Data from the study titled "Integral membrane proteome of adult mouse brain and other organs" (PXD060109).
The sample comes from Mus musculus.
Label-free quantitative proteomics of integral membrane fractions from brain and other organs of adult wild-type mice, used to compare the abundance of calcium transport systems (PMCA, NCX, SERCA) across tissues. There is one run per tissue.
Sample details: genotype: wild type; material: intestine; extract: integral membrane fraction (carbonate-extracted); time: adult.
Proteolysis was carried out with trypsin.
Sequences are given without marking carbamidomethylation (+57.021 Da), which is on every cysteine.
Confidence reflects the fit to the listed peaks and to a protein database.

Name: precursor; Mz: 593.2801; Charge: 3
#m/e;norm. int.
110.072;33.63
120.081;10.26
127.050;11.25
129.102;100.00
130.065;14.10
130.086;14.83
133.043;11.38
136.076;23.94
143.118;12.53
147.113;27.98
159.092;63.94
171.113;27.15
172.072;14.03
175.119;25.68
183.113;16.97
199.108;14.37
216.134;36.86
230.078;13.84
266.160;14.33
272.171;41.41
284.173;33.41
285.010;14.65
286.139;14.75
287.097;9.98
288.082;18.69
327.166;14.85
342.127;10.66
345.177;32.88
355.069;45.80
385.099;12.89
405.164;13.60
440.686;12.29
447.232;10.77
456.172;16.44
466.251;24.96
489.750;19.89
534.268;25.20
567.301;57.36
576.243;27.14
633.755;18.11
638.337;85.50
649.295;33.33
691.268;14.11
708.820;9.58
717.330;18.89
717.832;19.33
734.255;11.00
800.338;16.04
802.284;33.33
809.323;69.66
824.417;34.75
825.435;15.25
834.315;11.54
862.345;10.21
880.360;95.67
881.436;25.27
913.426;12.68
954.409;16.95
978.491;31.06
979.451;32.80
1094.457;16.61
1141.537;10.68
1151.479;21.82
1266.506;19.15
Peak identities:
mz,ion
880.360,b8-NH3
638.337,y6
159.092,Imm-W
567.301,y5
272.171,y2
216.134,b2
824.417,y7
110.072,Imm-H
345.177,b3
978.491,y9
175.119,y1
881.436,y8
466.251,y4
489.750,y9(2+)
717.832,y13(2+) isotope
717.330,y13(2+)
954.409,b9
456.172,int(PEDN)
800.338,b7
327.166,b3-H2O
286.139,b5(2+)
199.108,b2-NH3
230.078,int(DN)
440.686,b8-NH3(2+)
342.127,int(PED)
708.820,y13-NH3(2+)
Best match: SKEPEDNPGWATGHPR
Chance of being right: 99%
Mods: none; Molecular formula: C76H112N24O26; Monoisotopic mass: 1776.8180 Da; Mass error: +0.3 ppm; Matched intensity: 48%; Organism: Mus musculus; Residues the ladder does not order: S1-K2, P4-E5, D6-N7, G13-H14